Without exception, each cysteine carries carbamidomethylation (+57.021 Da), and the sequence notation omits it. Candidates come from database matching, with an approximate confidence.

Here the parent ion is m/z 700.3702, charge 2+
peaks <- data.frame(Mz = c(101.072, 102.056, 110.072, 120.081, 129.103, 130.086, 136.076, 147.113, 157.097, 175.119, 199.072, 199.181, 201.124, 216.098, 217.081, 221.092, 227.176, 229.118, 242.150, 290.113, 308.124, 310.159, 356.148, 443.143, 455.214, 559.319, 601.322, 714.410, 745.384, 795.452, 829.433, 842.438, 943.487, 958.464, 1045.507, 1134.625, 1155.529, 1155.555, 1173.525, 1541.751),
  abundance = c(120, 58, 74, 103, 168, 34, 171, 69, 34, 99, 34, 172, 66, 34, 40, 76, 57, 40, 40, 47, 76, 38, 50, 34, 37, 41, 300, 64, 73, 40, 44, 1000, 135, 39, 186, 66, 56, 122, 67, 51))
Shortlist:
1. ILQSEDLPEEVK (confidence 99%)
Modifications: none
Formula: C61H102N14O23
Mass error: +1.2 ppm
Share of listed intensity explained: 37%
Bond coverage: 7 of 11
From protein: Dynein heavy chain, putative (Tb04.5E12.710, Q580B5)
Protein positions: 2916-2927
Observed mass: 1398.726 Da
Order not shown by the fragments: P8-V11
Fragment matches: 601.322 (y5), 1045.507 (y9), 199.181 (a2), 129.103 (y1-H2O), 1155.555 (y10-H2O), 101.072 (imm Q), 147.113 (y1), 714.410 (y6), 102.056 (imm E), 227.176 (b2), 356.148 (internal PEE), 829.433 (y7), 958.464 (y8), 455.214 (internal EDLP), 130.086 (y1-NH3)

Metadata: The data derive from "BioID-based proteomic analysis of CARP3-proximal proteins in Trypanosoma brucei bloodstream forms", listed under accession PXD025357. This one is from Trypanosoma brucei. Sample details: material: cells; time: bloodstream form. The proteins were cleaved with trypsin. Note that the instrument was Q Exactive. Peaks come from MaxQuant's processed lists, in which most multiply charged fragments are given as 1+.